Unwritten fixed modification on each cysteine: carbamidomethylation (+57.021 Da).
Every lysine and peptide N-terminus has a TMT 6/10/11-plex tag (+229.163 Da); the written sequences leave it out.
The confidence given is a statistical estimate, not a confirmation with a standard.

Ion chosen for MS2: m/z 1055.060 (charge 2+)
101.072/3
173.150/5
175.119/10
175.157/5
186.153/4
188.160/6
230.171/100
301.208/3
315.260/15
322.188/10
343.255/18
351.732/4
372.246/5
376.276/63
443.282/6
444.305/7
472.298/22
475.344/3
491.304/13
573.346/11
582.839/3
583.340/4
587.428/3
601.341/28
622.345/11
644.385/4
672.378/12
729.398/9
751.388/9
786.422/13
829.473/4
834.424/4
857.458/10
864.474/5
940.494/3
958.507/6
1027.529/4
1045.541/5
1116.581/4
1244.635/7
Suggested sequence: LEEAGGATSAQVEM[Oxidation]NK
Confidence: 90%
Mods: oxidation on M14
Formula: C82[13C]8H151N21[15N]2O32S
Calculated monoisotopic mass: 2108.0825 Da
Matched intensity: 74%
Bonds covered: 12 of 15
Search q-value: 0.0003
Precursor neutral mass: 2108.105 Da
Labelled peaks: imm. Q (101.072), intact tag (230.171), a1 (315.260), b1 (343.255), y1 (376.276), a2 (444.305), b2 (472.298), a3 (573.346), b3 (601.341), a4 (644.385), b4 (672.378), b5 (729.398), b6 (786.422), b7 (857.458), b8-H2O (940.494), b8 (958.507), b9-H2O (1027.529), b9 (1045.541), b10 (1116.581), b11 (1244.635)

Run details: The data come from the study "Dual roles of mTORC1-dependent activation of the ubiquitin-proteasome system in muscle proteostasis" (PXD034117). In terms of species, the sample is from Mus musculus. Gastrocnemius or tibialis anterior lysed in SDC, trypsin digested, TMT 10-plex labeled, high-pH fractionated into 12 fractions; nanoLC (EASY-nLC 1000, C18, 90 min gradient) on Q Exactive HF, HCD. Sample conditions: material: skeletal muscle. Protease: trypsin. For these measurements the instrument was Q Exactive HF.